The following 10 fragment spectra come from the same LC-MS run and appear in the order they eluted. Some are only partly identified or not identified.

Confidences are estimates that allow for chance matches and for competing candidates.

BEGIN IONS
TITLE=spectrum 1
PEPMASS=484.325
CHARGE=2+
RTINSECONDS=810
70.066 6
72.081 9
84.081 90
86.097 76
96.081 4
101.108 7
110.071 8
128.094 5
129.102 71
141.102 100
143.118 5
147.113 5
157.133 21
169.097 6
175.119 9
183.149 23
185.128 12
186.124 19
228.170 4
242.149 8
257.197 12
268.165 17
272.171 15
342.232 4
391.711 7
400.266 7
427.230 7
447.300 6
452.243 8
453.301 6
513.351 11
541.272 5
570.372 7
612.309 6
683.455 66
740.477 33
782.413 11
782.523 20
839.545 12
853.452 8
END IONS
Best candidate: K[Carbamidomethyl]VGLIKPR (possible); [Carbamidomethyl]-KVGLIKPR (unlikely)
Same sequence; the site is what is uncertain.
Annotation, taking the likeliest candidate: y1 +R at 175.119, y2 +P at 272.171, y3 +K at 400.266, y4 +I at 513.351, y6 +GL at 683.455, y6^2 at 342.232, y7 +V at 782.523, b2-17 at 268.165, a2 at 257.197, Imm-P at 70.066, Imm-V at 72.081, Imm-K-17 at 84.081, Imm-L/I at 86.097, Imm-K at 101.108

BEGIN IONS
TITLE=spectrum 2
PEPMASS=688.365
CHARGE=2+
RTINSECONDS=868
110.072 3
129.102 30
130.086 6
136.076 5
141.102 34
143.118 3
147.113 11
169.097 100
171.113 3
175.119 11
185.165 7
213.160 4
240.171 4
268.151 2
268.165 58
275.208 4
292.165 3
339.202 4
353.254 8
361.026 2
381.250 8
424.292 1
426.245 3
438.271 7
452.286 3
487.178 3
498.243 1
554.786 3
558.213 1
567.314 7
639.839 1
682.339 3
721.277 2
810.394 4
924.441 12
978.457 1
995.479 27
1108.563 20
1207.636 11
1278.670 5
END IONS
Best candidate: PAVIANQDEYKK (confident)
Modified residues: none | Monoisotopic mass: 1374.7143 Da | Bonds covered: 11 of 11 | Protein's organism: Acetivibrio thermocellus | Cleavage: one end was not made by the enzyme
Annotation: y1 +K at 147.113, y2 +K at 275.208, y3 +Y at 438.271, y4 +E at 567.314, y5 +D at 682.339, y6 +Q at 810.394, y7 +N at 924.441, y8 +A at 995.479, y8^2 at 498.243, y9 +I at 1108.563, y9^2 at 554.786, y10 +V at 1207.636, y11 +A at 1278.670, y11^2 at 639.839, b2 +PA at 169.097, b3 +V at 268.165, b4 +I at 381.250, b5 +A at 452.286, y1-18 at 129.102, y1-17 at 130.086, y8-17 at 978.457, a2 at 141.102, a3 at 240.171, a4 at 353.254, a5 at 424.292, internal-AV-28 at 143.118, internal-AV at 171.113, internal-VI-28 at 185.165, internal-VI at 213.160, internal-YK at 292.165, internal-NQDE at 487.178, Imm-Y at 136.076

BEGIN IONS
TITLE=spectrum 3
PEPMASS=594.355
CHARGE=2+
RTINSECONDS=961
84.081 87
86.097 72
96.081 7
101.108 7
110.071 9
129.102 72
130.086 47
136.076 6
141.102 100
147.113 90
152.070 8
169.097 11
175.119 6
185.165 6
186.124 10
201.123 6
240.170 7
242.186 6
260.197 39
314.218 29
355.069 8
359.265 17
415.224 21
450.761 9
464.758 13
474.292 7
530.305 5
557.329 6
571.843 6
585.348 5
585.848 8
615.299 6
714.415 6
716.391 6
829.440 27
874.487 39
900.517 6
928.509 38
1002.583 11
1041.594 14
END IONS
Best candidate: [Carbamidomethyl]-KKGTLEDVIK (possible); K[Carbamidomethyl]KGTLEDVIK (unlikely)
Same sequence; the site is what is uncertain.
Annotation, taking the likeliest candidate: y1 +K at 147.113, y2 +I at 260.197, y3 +V at 359.265, y4 +D at 474.292, y8 at 874.487, y9 +K at 1002.583, b1 +[Carbamidomethyl]-K at 186.124, b2 +K at 314.218, b6 at 714.415, b7 +D at 829.440, b7^2 at 415.224, b8 +V at 928.509, b8^2 at 464.758, b9 +I at 1041.594, y1-18 at 129.102, y1-17 at 130.086, y2-18 at 242.186, a8 at 900.517, precursor-18^2 at 585.348, Imm-K-17 at 84.081, Imm-L/I at 86.097, Imm-K at 101.108

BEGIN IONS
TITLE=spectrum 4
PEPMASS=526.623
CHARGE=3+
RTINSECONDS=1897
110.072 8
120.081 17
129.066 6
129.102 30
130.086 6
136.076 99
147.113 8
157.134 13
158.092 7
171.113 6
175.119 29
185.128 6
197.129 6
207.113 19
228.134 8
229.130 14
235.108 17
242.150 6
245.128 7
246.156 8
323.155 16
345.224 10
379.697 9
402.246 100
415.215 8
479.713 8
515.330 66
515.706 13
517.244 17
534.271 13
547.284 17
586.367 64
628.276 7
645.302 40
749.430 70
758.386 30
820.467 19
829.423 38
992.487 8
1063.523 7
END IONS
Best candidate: KC[Carbamidomethyl]EVQLAYAIGVAR (confident)
Modified residues: carbamidomethylation on C2 | Monoisotopic mass: 1576.8395 Da | Bonds covered: 10 of 13 | Protein's organism: Acetivibrio thermocellus
Annotation: y1 +R at 175.119, y2 +A at 246.156, y3 +V at 345.224, y4 +G at 402.246, y5 +I at 515.330, y6 +A at 586.367, y7 +Y at 749.430, y8 +A at 820.467, b4 at 517.244, b5 +Q at 645.302, b5^2 at 323.155, b6 +L at 758.386, b6^2 at 379.697, b7 +A at 829.423, b7^2 at 415.215, b8 +Y at 992.487, b9 +A at 1063.523, y1-17 at 158.092, y2-17 at 229.130, b5-17 at 628.276, internal-LA-28 at 157.134, internal-IG at 171.113, internal-LA at 185.128, internal-AY-28 at 207.113, internal-VQ at 228.134, internal-AY at 235.108, internal-QL at 242.150, Imm-Y at 136.076

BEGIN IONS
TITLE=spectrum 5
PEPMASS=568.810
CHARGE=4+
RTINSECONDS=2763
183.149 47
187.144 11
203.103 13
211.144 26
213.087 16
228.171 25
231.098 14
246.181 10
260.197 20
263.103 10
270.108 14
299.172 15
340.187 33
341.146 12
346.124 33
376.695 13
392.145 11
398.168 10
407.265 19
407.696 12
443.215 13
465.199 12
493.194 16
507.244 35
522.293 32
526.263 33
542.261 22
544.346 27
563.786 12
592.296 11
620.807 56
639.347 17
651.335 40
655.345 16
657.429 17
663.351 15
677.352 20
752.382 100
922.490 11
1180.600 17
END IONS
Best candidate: KVPLEW[Oxidation]IKPDGAGLTEDFIK (unlikely)
Annotation: y2 +IK at 260.197, y3 +F at 407.265, y4 +D at 522.293, y5 +E at 651.335, y6 +T at 752.382, y6^2 at 376.695, y8 +GL at 922.490, b2 +KV at 228.171, b2-17 at 211.144, internal-PDG at 270.108, internal-GAGL at 299.172, internal-PLE at 340.187, internal-PDGA at 341.146, internal-TED at 346.124, internal-EDF at 392.145, internal-PDGAG at 398.168, internal-TEDF at 493.194, internal-PLEW[Oxidation] at 542.261, internal-PLEW[Oxidation]I at 655.345

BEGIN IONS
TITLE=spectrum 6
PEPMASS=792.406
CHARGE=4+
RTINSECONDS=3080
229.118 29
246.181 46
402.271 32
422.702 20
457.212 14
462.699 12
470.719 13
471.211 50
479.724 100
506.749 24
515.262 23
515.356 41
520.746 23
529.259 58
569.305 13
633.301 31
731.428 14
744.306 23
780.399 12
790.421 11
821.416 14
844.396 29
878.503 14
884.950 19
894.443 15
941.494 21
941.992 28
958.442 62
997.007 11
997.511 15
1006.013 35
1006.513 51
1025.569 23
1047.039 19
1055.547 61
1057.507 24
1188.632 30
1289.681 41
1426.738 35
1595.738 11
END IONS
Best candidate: TVM[Oxidation]RD[Methyl]PNNVVEIDNLHTYFFTDIGVVK (possible); TVM[Oxidation]R[Methyl]DPNNVVEIDNLHTYFFTDIGVVK (unlikely)
Same sequence; the site is what is uncertain.
Protein's organism: Thermoclostridium stercorarium
Annotation, taking the likeliest candidate: y2 +VK at 246.181, y4 +GV at 402.271, y5 +I at 515.356, y7 +TD at 731.428, y8 +F at 878.503, y9 +F at 1025.569, y10 +Y at 1188.632, y11 +T at 1289.681, y12 +H at 1426.738, y15^2 +DNL at 884.950, y16^2 +I at 941.494, y17^2 +E at 1006.013, y18^2 +V at 1055.547, b5 at 633.301, b7 +PN at 844.396, b7^2 at 422.702, b8 +N at 958.442, b8^2 at 479.724, b9 +V at 1057.507, b9^2 at 529.259, y17-18^2 at 997.007, y18-17^2 at 1047.039, b5-64 at 569.305, b7-64 at 780.399, b8-64 at 894.443, b8-18^2 at 470.719, b8-17^2 at 471.211, b9-17^2 at 520.746, internal-VE at 229.118, internal-LHTY at 515.262, y16^2+i at 941.992, y17-18^2+i at 997.511, y17^2+i at 1006.513

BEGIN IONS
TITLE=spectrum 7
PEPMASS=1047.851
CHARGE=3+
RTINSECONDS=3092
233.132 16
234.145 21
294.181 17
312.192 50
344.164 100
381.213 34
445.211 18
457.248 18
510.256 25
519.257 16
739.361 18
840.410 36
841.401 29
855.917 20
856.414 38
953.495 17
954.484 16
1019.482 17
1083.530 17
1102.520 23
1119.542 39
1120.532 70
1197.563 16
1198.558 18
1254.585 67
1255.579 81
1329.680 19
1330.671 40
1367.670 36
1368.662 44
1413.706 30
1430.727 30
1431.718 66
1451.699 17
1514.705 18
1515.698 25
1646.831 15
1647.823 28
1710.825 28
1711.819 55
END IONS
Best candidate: KAGFDLGNSQ[Deamidated]TPITPVM[Oxidation]IGDEITTQEFSK (possible); KAGFDLGN[Deamidated]SQTPITPVM[Oxidation]IGDEITTQEFSK (possible)
Same sequence; the site is what is uncertain.
Protein's organism: Coprothermobacter proteolyticus
Annotation, taking the likeliest candidate: y2 +SK at 234.145, y3 +F at 381.213, y4 +E at 510.256, y6 +TQ at 739.361, y7 +T at 840.410, y8 +I at 953.495, y10 +DE at 1197.563, y11 +G at 1254.585, y12 +I at 1367.670, y13 +M[Oxidation] at 1514.705, y15 +PV at 1710.825, y15^2 at 855.917, b5 at 519.257, b10 at 1019.482, b11 +T at 1120.532, b13 +PI at 1330.671, b14 +T at 1431.718, y15-64 at 1646.831, b11-18 at 1102.520, b14-18 at 1413.706, internal-TPI-18 at 294.181, internal-TPI at 312.192, internal-PVM[Oxidation] at 344.164, internal-TPVM[Oxidation] at 445.211, internal-PVM[Oxidation]I at 457.248, y15^2+i at 856.414, y10+i at 1198.558, y11+i at 1255.579, y12+i at 1368.662, y13+i at 1515.698, y15-64+i at 1647.823, y15+i at 1711.819

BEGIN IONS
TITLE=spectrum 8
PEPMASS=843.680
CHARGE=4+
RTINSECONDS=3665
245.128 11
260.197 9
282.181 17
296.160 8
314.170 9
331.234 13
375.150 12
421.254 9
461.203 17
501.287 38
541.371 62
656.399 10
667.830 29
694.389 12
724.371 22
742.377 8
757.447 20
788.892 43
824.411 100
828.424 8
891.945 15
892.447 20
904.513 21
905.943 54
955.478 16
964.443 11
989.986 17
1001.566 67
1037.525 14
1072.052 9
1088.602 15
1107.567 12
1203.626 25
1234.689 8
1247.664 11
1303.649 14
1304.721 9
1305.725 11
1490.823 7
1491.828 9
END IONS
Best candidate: LVAHTGM[Oxidation]DALTHAIEAYVSTAN[Deamidated]SPFTDPLAIK (probable)
Modified residues: oxidation on M7 and deamidation on N22 | Monoisotopic mass: 3370.6755 Da | Bonds covered: 16 of 31 | Protein's organism: Tepidimicrobium xylanilyticum
Annotation: y2 +IK at 260.197, y3 +A at 331.234, y5 +PL at 541.371, y6 +D at 656.399, y7 +T at 757.447, y8 +F at 904.513, y9 +P at 1001.566, y9^2 at 501.287, y10 +S at 1088.602, y11 +N[Deamidated] at 1203.626, b4 at 421.254, b13^2 at 667.830, b14^2 +I at 724.371, b15^2 +E at 788.892, b16^2 +A at 824.411, b17^2 +Y at 905.943, b18^2 +V at 955.478, b19-18^2 at 989.986, internal-PF at 245.128, internal-PLA at 282.181, internal-AIE-18 at 296.160, internal-AIE at 314.170, internal-STAN[Deamidated] at 375.150, internal-PFTD at 461.203

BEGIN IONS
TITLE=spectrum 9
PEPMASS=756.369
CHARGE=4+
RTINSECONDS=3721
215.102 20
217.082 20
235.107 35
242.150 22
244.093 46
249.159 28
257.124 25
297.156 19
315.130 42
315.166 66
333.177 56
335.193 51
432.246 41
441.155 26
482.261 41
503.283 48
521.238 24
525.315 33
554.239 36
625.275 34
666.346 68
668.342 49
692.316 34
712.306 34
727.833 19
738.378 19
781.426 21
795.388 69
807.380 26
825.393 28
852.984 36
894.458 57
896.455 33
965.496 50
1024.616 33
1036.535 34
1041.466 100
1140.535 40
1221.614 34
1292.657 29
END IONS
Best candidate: C[Carbamidomethyl]AAH[Oxidation]VASLTDVNEAYLAGQAAVQYAVEGK (unlikely)
Annotation: y3 +EGK at 333.177, y4 +V at 432.246, y5 +A at 503.283, y6 +Y at 666.346, y3-18 at 315.166

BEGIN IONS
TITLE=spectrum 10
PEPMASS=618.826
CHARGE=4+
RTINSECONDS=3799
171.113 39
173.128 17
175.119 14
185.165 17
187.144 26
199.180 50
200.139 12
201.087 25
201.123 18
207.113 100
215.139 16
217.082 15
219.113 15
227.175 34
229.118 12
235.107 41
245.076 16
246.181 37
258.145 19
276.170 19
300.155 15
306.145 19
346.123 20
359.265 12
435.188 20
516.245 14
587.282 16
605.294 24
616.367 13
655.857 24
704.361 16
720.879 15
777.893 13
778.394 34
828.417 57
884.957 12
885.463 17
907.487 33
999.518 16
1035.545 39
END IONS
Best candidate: AVSFAEVLTDEFKQYQQQ[Deamidated]IVK (possible); AVSFAEVLTDEFKQYQQ[Deamidated]QIVK (possible)
Same sequence; the site is what is uncertain.
Protein's organism: Acetivibrio thermocellus
Annotation, taking the likeliest candidate: y2 +VK at 246.181, y3 +I at 359.265, y5 +QQ[Deamidated] at 616.367, y7 +YQ at 907.487, y8 +Q at 1035.545, y10^2 +FK at 655.857, y12^2 +DE at 777.893, y13^2 +T at 828.417, y14^2 +L at 884.957, b2 +AV at 171.113, b3 +S at 258.145, b6 +FAE at 605.294, b7 +V at 704.361, b6-18 at 587.282, internal-AEV at 300.155, internal-SFA at 306.145, internal-TDE at 346.123, internal-SFAE at 435.188, y14^2+i at 885.463

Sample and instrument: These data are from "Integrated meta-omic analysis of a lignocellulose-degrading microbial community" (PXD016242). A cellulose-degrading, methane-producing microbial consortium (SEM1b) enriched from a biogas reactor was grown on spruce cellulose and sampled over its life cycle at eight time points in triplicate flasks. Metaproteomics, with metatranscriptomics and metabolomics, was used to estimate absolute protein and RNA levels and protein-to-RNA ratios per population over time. Sample conditions: organism: SEM1b microbial consortium (Ruminiclostridium thermocellum, Coprothermobacter proteolyticus, Methanothermobacter thermautotrophicus and others); material: cells from culture; medium: spruce cellulose medium; time: 23 h. enzyme=trypsin. Mass spectrometer: Q Exactive. Fragmentation method: HCD.